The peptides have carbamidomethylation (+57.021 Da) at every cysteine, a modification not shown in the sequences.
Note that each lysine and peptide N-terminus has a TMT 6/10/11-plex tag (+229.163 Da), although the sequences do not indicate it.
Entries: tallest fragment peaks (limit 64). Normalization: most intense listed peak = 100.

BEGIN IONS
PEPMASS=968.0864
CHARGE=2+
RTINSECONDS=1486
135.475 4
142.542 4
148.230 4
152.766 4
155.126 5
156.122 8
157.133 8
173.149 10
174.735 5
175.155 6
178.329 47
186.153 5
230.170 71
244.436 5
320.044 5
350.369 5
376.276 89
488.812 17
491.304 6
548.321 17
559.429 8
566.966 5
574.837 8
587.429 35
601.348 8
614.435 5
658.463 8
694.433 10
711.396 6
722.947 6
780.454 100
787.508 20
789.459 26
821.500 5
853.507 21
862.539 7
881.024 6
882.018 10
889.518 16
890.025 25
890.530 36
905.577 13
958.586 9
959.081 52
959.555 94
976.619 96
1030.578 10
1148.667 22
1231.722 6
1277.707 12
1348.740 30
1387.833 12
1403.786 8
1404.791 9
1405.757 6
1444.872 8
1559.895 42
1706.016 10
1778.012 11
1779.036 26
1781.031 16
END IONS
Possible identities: {"KAEGDAKGDK": "99%"}
Mods: only the fixed ones
Calculated monoisotopic mass: 1934.1608 Da
Mass error: -1.3 ppm
Explained intensity: 66%
Cleavages seen: 8 of 9
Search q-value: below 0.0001
Protein: Non-histone chromosomal protein HMG-17 (HMGN2, P05204)
Residues: 5-14
Organism: Homo sapiens
Peak labels:
780.454 → b9²⁺
976.619 → y5
959.555 → b5
376.276 → y1
230.170 → tag ion
959.081 → precursor-H2O²⁺
1559.895 → b9
587.429 → b1
1348.740 → y9
1148.667 → y7
787.508 → b3
548.321 → y3
488.812 → y5²⁺
905.577 → y4
1387.833 → b7
1277.707 → y8
694.433 → b7²⁺
601.348 → GDAK internal
574.837 → y7²⁺
559.429 → a1
658.463 → b2
1444.872 → b8
722.947 → b8²⁺
491.304 → y2

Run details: Organism: Homo sapiens. Proteins extracted in 8 M urea, reduced, alkylated, trypsin digested 14 h, TMT sixplex labelled, pooled, desalted, HPLC fractionated; nano-LC-MS/MS on Orbitrap Fusion Lumos in data-dependent acquisition. Protease for the digest: trypsin. MS2 spectra: HCD, acquired on Orbitrap Fusion Lumos.